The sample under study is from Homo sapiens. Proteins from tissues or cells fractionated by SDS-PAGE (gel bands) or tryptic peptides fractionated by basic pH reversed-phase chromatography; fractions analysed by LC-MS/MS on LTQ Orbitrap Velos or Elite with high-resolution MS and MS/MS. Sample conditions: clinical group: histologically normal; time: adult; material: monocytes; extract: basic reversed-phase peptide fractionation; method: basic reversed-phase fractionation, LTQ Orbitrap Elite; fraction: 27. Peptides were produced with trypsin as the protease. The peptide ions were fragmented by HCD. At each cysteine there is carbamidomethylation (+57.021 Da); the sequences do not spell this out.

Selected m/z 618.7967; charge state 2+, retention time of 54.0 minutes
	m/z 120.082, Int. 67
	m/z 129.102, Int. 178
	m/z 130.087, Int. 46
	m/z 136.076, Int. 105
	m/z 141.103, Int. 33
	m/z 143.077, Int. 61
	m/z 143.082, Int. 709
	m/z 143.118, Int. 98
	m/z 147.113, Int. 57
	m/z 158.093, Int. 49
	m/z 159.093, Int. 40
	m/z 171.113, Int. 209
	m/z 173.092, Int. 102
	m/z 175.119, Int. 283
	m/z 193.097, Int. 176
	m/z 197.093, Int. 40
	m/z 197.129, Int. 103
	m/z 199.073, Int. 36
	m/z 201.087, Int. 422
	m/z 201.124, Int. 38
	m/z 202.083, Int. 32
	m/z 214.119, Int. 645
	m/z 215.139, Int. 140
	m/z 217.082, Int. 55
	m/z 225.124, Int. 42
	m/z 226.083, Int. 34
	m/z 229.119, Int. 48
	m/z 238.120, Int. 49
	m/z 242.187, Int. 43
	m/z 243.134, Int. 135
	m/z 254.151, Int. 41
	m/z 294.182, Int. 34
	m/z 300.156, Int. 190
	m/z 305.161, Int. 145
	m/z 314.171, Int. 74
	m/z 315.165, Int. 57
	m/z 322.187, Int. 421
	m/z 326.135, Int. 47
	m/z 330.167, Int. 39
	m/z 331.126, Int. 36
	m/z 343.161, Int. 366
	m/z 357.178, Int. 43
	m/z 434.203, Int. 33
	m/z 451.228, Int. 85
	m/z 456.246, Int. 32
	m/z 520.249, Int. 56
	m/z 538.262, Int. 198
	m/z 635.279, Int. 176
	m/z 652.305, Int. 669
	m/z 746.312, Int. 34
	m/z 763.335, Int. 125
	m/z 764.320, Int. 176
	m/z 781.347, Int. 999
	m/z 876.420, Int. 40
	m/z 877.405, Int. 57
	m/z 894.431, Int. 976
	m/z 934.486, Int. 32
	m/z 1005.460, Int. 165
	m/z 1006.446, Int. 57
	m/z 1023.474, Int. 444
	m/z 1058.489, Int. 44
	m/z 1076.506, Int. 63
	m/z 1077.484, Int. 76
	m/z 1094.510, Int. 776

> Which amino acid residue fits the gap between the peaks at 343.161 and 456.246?
Subtraction gives 113.085, which matches the residue mass of leucine or isoleucine (L/I) (113.084).

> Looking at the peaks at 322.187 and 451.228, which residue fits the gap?
For a gap of 129.041, the match is glutamate (E), with residue mass 129.043.

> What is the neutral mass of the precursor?
It is 1235.579 Da, since (m/z − 1.00728) × 2 gives that value.

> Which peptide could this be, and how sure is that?
(+43.01)-VAELENSEFR [0.99]

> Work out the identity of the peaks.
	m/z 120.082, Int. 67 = imm F
	m/z 129.102, Int. 178 = ?
	m/z 130.087, Int. 46 = ?
	m/z 136.076, Int. 105 = ?
	m/z 141.103, Int. 33 = ?
	m/z 143.077, Int. 61 = ?
	m/z 143.082, Int. 709 = b1+
	m/z 143.118, Int. 98 = ?
	m/z 147.113, Int. 57 = ?
	m/z 158.093, Int. 49 = y1-NH3+
	m/z 159.093, Int. 40 = ?
	m/z 171.113, Int. 209 = ?
	m/z 173.092, Int. 102 = int(AE-CO)
	m/z 175.119, Int. 283 = y1+
	m/z 193.097, Int. 176 = ?
	m/z 197.093, Int. 40 = ?
	m/z 197.129, Int. 103 = ?
	m/z 199.073, Int. 36 = int(SE-H2O)
	m/z 201.087, Int. 422 = int(AE)
	m/z 201.124, Int. 38 = ?
	m/z 202.083, Int. 32 = int(NS)
	m/z 214.119, Int. 645 = b2+
	m/z 215.139, Int. 140 = int(EL-CO)
	m/z 217.082, Int. 55 = int(SE)
	m/z 225.124, Int. 42 = int(EL-H2O)
	m/z 226.083, Int. 34 = ?
	m/z 229.119, Int. 48 = ?
	m/z 238.120, Int. 49 = ?
	m/z 242.187, Int. 43 = ?
	m/z 243.134, Int. 135 = int(EL)
	m/z 254.151, Int. 41 = ?
	m/z 294.182, Int. 34 = ?
	m/z 300.156, Int. 190 = ?
	m/z 305.161, Int. 145 = y2-NH3+
	m/z 314.171, Int. 74 = int(AEL)
	m/z 315.165, Int. 57 = a3+
	m/z 322.187, Int. 421 = y2+
	m/z 326.135, Int. 47 = ?
	m/z 330.167, Int. 39 = ?
	m/z 331.126, Int. 36 = int(ENS)
	m/z 343.161, Int. 366 = b3+
	m/z 357.178, Int. 43 = int(LEN)
	m/z 434.203, Int. 33 = y3-NH3+
	m/z 451.228, Int. 85 = y3+
	m/z 456.246, Int. 32 = b4+
	m/z 520.249, Int. 56 = y4-H2O+
	m/z 538.262, Int. 198 = y4+
	m/z 635.279, Int. 176 = y5-NH3+
	m/z 652.305, Int. 669 = y5+
	m/z 746.312, Int. 34 = ?
	m/z 763.335, Int. 125 = y6-H2O+
	m/z 764.320, Int. 176 = y6-NH3+
	m/z 781.347, Int. 999 = y6+
	m/z 876.420, Int. 40 = y7-H2O+
	m/z 877.405, Int. 57 = y7-NH3+
	m/z 894.431, Int. 976 = y7+
	m/z 934.486, Int. 32 = ?
	m/z 1005.460, Int. 165 = y8-H2O+
	m/z 1006.446, Int. 57 = y8-NH3+
	m/z 1023.474, Int. 444 = y8+
	m/z 1058.489, Int. 44 = ?
	m/z 1076.506, Int. 63 = y9-H2O+
	m/z 1077.484, Int. 76 = y9-NH3+
	m/z 1094.510, Int. 776 = y9+

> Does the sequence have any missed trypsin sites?
There are none.

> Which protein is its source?
Lymphocyte function-associated antigen 3 (CD58, P19256), residues 63 to 72.

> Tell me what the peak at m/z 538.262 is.
m/z 538.262 corresponds to y4+, i.e. the last 4 residues (SEFR), charge 1+.